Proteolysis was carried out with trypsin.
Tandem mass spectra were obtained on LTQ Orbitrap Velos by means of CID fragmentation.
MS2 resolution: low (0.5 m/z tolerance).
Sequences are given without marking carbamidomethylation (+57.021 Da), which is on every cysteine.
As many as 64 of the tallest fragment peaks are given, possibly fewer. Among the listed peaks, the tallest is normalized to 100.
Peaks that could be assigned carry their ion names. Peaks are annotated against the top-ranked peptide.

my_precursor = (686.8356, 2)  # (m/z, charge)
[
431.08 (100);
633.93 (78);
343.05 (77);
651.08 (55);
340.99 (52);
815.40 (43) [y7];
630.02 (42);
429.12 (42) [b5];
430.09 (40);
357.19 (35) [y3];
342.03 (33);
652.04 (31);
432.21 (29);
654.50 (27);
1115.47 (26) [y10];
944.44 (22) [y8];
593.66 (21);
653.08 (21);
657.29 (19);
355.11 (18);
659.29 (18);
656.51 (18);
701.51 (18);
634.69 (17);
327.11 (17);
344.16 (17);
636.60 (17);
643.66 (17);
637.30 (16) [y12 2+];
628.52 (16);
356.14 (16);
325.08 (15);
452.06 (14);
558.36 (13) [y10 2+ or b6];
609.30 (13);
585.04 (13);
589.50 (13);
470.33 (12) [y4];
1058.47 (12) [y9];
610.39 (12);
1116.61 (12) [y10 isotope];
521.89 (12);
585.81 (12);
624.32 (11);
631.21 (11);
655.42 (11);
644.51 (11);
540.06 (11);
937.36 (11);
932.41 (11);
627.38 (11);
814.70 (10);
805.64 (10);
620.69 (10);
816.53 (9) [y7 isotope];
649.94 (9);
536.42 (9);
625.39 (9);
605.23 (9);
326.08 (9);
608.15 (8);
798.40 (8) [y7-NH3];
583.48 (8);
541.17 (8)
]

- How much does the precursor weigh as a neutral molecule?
  1371.657 Da, where the mass equals 2 times (m/z − 1.00728).

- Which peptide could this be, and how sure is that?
  VSAGNENACLTTK(+8), probability 99%

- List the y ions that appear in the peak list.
  y3, y4, y7, y8, y9, y10 and y12.

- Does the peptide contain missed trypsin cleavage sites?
  No missed cleavages.

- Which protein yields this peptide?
  Terminal uridylyltransferase 7 (TUT7, Q5VYS8), residues 409 to 421.